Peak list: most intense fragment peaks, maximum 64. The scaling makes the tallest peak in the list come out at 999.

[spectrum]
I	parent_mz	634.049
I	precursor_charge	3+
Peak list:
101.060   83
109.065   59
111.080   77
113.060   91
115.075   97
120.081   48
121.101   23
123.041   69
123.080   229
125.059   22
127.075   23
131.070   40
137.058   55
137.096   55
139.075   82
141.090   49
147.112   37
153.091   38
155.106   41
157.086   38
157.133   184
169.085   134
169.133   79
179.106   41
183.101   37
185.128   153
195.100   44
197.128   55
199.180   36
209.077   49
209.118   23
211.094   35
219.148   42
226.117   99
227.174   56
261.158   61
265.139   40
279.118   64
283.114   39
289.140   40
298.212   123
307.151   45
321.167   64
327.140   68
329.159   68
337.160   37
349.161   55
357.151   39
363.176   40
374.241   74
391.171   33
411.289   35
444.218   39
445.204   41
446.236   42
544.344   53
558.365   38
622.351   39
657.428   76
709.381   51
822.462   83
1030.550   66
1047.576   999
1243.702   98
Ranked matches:
1. AIIIFVPVPQLK[Lactyl]SFQK (tentative, 55%)
2. AIIIFVPVPQLKSFQK[Lactyl] (doubtful, 15%)
Annotation (first sequence): y1 (147.112), y5 (709.381), y6 (822.462), y8 (1047.576), y10 (1243.702), y10(2+) (622.351), b2 (185.128), b3 (298.212), b4 (411.289), b5 (558.365), b6 (657.428), y8-NH3 (1030.550), a2 (157.133), internal VP-CO (169.133), internal VP (197.128), internal II-CO (199.180), internal PQ (226.117), internal II (227.174), internal IF (261.158), internal IIF (374.241), imm F (120.081)

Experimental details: Species listed for the study: Homo sapiens and Mus musculus. The sample: method: HCD, Orbitrap MS/MS peak list (MaxQuant). Digestion enzyme: trypsin. The peak lists were processed by MaxQuant, which moves fragments of known charge to their 1+ m/z.